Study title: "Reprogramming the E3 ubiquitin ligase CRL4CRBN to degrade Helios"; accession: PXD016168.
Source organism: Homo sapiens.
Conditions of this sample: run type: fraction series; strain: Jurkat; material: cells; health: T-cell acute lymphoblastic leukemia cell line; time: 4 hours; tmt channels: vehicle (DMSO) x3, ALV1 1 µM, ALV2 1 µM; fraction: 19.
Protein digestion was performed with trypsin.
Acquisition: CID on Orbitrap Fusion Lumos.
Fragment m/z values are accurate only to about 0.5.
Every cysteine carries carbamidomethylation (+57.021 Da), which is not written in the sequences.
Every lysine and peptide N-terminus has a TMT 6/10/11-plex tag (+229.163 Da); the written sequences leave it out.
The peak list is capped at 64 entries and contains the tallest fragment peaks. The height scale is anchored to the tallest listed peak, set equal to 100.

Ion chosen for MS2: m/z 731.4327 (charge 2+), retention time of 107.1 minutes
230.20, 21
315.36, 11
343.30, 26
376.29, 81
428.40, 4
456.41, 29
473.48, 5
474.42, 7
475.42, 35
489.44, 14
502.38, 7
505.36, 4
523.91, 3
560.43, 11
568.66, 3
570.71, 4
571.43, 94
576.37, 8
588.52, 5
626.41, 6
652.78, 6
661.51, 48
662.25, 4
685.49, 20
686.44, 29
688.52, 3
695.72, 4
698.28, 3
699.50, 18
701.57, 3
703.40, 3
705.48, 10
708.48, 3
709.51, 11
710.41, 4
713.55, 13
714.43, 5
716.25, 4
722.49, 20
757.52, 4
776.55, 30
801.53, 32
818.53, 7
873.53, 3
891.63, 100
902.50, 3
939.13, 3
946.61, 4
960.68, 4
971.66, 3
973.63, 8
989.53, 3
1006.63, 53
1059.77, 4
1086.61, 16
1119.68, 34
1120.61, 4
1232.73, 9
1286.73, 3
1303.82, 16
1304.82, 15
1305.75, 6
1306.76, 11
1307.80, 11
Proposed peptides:
1. LLDVESEAK: likely
2. LLDVSEEAK: unlikely
The peaks leave doubt about the order of one residue pair.
Neutral mass: 1460.851 Da
Labelled peaks, assuming the first:
376.29 → y1 +K
576.37 → y3 +EA
891.63 → y6 +VES
1006.63 → y7 +D
1119.68 → y8 +L
560.43 → y8²⁺
343.30 → b1 +L
456.41 → b2 +L
571.43 → b3 +D
1086.61 → b8
873.53 → y6-H2O
989.53 → y7-NH3
315.36 → a1
428.40 → a2
722.49 → precursor-H2O²⁺
1120.61 → y8 isotope